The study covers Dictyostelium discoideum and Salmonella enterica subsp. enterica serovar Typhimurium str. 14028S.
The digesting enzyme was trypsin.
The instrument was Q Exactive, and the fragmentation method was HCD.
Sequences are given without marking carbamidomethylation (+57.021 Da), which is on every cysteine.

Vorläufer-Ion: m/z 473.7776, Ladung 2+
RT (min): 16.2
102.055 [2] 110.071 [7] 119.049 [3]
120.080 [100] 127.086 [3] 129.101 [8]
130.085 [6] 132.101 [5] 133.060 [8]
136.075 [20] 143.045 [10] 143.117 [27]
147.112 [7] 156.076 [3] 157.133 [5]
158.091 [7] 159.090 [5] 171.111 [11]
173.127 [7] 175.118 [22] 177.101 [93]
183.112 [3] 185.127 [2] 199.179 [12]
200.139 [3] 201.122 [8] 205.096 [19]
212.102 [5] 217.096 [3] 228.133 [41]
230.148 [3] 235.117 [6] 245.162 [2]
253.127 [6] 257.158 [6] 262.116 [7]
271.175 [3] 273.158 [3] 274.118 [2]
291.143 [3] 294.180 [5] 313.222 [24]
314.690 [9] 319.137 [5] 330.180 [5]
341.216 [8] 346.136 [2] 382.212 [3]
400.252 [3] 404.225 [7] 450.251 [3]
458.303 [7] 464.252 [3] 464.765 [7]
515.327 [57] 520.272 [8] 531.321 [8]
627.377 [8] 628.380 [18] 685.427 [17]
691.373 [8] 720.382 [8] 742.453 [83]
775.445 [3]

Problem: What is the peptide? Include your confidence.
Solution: GFGGLGGLLR
ID confidence: 98%

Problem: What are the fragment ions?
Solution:
120.080,immonium F
143.117,int GL-CO
158.091,y1-NH3
171.111,int GL
175.118,y1
177.101,a2
205.096,b2
228.133,int GGL
262.116,b3
271.175,y2-NH3
291.143,a4
319.137,b4
341.216,int LGGL
458.303,y4
464.765,prec-H2O^2
515.327,y5
685.427,y7
742.453,y8